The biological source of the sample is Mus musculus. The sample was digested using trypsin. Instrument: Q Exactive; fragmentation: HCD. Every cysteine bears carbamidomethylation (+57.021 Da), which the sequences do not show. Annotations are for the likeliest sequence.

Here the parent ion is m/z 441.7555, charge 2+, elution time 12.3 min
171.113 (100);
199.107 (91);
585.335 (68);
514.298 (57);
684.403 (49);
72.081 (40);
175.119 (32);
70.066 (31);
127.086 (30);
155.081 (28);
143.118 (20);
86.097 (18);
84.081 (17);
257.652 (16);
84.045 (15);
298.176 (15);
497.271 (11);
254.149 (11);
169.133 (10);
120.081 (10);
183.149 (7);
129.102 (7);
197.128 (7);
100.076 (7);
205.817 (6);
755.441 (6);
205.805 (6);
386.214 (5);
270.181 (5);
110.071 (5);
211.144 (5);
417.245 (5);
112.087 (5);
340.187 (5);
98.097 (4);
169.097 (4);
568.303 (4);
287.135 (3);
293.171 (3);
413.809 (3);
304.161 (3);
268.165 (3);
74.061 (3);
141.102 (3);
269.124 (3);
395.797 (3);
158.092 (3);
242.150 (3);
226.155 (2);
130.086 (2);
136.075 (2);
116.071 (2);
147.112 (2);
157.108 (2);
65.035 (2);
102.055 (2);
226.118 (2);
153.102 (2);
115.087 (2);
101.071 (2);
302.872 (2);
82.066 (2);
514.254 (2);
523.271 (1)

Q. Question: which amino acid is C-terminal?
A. Arginine (R).

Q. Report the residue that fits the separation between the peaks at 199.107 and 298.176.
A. Subtraction gives 99.069, which matches the residue mass of valine (V) (99.068).

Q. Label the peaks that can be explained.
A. [(171.113, "a2+"), (199.107, "b2+"), (585.335, "y5+"), (514.298, "y4+"), (684.403, "y6+"), (72.081, "immonium V"), (175.119, "y1+"), (70.066, "immonium P"), (86.097, "immonium L/I"), (257.652, "y4++"), (84.045, "immonium E-H2O"), (298.176, "b3+"), (497.271, "y4-NH3+"), (183.149, "int. PI-CO"), (100.076, "a1+"), (755.441, "y7+"), (270.181, "a3+"), (211.144, "int. PI"), (417.245, "y3+"), (112.087, "immonium R-NH3"), (340.187, "int. PIE"), (169.097, "int. AP"), (568.303, "y5-NH3+"), (287.135, "y2-NH3+"), (293.171, "y5++"), (304.161, "y2+"), (268.165, "int. VAP"), (74.061, "immonium T"), (141.102, "int. AP-CO"), (158.092, "y1-NH3+"), (242.150, "int. AVA"), (157.108, "y1-H2O+"), (102.055, "immonium E")]

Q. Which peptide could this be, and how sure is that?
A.
1) (+26.02)-TAVAPIER [85%]